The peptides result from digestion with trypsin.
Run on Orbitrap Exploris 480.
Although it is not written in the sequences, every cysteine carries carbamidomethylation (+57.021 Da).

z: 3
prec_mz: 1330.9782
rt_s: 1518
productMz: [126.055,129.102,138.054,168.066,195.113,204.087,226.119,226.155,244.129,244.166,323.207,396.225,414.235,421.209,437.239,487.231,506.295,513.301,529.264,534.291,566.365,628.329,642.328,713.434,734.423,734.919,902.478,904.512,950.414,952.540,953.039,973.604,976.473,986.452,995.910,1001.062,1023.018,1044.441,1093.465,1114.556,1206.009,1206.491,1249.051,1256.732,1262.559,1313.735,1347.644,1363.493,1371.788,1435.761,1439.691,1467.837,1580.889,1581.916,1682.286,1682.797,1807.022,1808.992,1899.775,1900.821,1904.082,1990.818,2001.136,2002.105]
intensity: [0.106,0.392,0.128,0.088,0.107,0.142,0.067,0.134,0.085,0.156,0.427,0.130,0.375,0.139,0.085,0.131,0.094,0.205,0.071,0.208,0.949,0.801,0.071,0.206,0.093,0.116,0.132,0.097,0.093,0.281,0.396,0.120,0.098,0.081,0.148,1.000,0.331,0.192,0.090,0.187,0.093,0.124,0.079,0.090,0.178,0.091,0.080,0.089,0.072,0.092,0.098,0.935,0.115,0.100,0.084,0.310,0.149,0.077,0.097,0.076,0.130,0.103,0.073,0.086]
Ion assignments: y2 +PK = 244.17; y5 +PPK = 566.37; y6 +F = 713.43; y8 +FI = 973.60; y11 +PSV = 1256.73; y14 +PGG = 1467.84; y14^2+ = 734.42; y17 +PEL = 1807.02; y18 +P = 1904.08; y18^2+ = 952.54; y19 +P = 2001.14; y19^2+ = 1001.06; y30^2+ = 1682.29; b4 = 414.24; b5 +V = 513.30; b6 +D = 628.33; b9 +PTC = 986.45; b10 +K = 1114.56; b17 = 1990.82; b17^2+ = 995.91; b18^2+ +P = 1044.44; b21^2+ +PPE = 1206.01; b22^2+ +L = 1262.56; y1-H2O = 129.10; y2-H2O = 226.16; b4-H2O = 396.23; PP internal = 195.11; DK internal = 244.13; PPK internal = 323.21; PPPE internal = 421.21; PPEL internal = 437.24; PTCK internal = 487.23; PPPEL internal = 534.29; y14^2+ 13C = 734.92; y18^2+ 13C = 953.04; y30^2+ 13C = 1682.80
Likeliest peptide: VDKAVDPTCKPSPCDCCPPPELPGGPSVFIFPPKPK
Confidence: 90%
PTMs: only the fixed ones
Formula: C178H276N44O52S4
Matched intensity: 76%
Bond coverage: 15 of 35
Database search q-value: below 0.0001
Order taken from the database: V1-A4, P7-C9, P11-C17, P20-E21, P23-G25, P26-V28, F29-I30, P32-K34, P35-K36